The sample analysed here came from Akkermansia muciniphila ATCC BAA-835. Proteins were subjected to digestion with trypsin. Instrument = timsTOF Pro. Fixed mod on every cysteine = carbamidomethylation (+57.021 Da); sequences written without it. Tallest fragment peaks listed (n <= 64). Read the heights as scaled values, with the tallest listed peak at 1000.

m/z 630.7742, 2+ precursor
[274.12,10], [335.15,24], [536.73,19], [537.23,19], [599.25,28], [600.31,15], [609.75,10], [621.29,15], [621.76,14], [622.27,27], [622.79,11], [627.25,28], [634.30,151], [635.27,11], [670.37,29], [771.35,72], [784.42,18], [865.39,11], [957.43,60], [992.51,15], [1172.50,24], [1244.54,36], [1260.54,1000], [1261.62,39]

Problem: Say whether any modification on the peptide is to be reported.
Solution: No, nothing to report.

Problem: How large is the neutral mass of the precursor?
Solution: Mass (neutral) 1259.534 Da, computed as (m/z − 1.00728) × 2.

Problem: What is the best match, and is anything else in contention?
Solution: STDWHGLECR
ID confidence: 99%

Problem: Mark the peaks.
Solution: y2+ at 335.15, y8++ at 536.73, a5+ at 599.25, p-H2O++ at 621.76, b5+ at 627.25, y5+ at 634.30, y6+ at 771.35, y7+ at 957.43, p+ at 1260.54